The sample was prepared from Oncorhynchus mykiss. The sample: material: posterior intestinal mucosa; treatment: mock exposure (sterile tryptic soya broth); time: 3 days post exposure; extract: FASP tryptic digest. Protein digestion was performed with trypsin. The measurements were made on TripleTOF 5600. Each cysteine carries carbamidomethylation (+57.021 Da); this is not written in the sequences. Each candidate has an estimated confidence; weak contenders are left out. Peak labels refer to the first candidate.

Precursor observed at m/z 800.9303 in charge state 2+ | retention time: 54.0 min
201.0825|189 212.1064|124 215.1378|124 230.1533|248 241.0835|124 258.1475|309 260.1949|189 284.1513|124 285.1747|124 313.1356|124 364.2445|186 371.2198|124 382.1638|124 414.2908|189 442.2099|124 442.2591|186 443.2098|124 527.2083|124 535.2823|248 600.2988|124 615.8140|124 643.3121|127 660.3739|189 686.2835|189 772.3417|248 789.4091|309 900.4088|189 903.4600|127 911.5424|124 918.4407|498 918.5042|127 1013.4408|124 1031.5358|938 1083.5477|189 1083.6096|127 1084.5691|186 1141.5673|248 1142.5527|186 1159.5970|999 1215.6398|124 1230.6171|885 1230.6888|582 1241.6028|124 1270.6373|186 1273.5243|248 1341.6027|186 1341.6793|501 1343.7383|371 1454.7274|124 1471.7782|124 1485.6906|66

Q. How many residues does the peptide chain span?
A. Residues: 14.

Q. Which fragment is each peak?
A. 260.1949 y2 +LK | 660.3739 y5 +ERD | 789.4091 y6 +E | 918.4407 y7 +E | 1031.5358 y8 +L | 1159.5970 y9 +Q | 1230.6171 y10 +A | 615.8140 y10++ | 1343.7383 y11 +L | 258.1475 b3 +TGV | 442.2591 b5 +LA | 1341.6793 b12 | 1454.7274 b13 +L | 1141.5673 y9-H2O | 1142.5527 y9-NH3 | 230.1533 a3

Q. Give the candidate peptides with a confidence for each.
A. TGVLAQLEEERDLK
How sure: near certain
Alternative assignments: none close

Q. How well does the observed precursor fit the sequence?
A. m/z (calc) = 800.9307; error = -0.5 ppm.

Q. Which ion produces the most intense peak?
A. The peak at m/z 1159.5970 comes from y9, that is, the last 9 residues (QLEEERDLK), charge 1+.

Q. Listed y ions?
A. y2, y5, y6, y7, y8, y9, y10 and y11.